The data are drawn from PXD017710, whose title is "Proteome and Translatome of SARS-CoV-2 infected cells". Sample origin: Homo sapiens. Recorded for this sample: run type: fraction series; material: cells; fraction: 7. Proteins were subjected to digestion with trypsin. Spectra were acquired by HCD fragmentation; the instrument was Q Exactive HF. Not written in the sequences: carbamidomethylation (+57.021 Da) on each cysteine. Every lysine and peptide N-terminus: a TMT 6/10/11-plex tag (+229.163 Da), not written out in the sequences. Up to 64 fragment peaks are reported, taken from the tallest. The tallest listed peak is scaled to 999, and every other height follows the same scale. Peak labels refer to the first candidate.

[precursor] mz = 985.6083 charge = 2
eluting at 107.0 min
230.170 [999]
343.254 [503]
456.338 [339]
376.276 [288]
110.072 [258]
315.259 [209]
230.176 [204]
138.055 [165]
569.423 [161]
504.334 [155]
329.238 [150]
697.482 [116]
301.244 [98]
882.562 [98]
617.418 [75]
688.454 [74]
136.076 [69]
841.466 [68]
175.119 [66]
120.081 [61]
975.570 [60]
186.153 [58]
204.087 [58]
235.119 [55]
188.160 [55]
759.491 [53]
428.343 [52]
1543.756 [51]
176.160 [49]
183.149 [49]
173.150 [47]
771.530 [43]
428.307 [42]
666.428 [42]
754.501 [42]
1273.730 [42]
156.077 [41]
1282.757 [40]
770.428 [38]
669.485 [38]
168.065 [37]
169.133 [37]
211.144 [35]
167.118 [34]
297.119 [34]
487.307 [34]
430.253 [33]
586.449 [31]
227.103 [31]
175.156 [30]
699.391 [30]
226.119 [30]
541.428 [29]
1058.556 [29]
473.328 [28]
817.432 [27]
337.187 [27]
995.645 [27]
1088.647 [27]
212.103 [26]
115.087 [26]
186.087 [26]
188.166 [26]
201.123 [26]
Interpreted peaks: 376.276 y1 +K; 504.334 y2 +Q; 617.418 y3 +L; 688.454 y4 +A; 759.491 y5 +A; 975.570 y7 +SE; 1088.647 y8 +L; 1273.730 y10 +GQ; 343.254 b1 +L; 456.338 b2 +I; 569.423 b3 +L; 697.482 b4 +Q; 754.501 b5 +G; 882.562 b6 +Q; 995.645 b7 +L; 1282.757 b10 +SEA; 487.307 y2-NH3; 315.259 a1; 428.343 a2; 541.428 a3; 669.485 a4; 186.087 QG internal; 201.123 LS internal; 230.170 whole tag
Proposed sequence: LILQGQLSEAALQK
Conf.: 99%
Runners-up: none found
Error: +2.2 ppm
Explained intensity: 60%
Cleavages seen: 12 of 13
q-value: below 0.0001
Organism: Homo sapiens
Neutral mass: 1969.202 Da